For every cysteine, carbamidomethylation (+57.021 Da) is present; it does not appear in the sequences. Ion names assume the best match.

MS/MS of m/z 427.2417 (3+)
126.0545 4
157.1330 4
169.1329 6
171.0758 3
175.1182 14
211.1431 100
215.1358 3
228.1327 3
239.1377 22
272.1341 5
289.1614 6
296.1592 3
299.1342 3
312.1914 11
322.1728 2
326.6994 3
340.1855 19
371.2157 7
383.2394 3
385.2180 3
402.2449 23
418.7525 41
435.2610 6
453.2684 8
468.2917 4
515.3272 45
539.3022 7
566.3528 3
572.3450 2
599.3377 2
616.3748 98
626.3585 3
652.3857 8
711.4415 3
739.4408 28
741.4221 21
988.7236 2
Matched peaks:
y1+ +R	175.1182
y2+ +N	289.1614
y3+ +L	402.2449
y4+ +H	539.3022
y5+ +L	652.3857
y5++	326.6994
y6++ +I	383.2394
y7++ +A	418.7525
y8++ +V	468.2917
b8+	741.4221
y2-NH3+	272.1341
y3-NH3+	385.2180
int GAV	228.1327
Interpretation: ESGAVAILHLNR
ID confidence: firm
Monoisotopic mass: 1278.7044 Da
Precursor mass error: -0.9 ppm
Protein match: Glycolipid transfer protein domain-containing protein (tag-296, A0A3P6NP42)
Precursor neutral mass: 1278.703 Da

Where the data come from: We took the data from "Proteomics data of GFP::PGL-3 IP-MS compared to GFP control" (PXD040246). The origin of the sample is Caenorhabditis elegans. Enzymatic digestion was performed using trypsin. Acquired on Orbitrap Exploris 480 with HCD.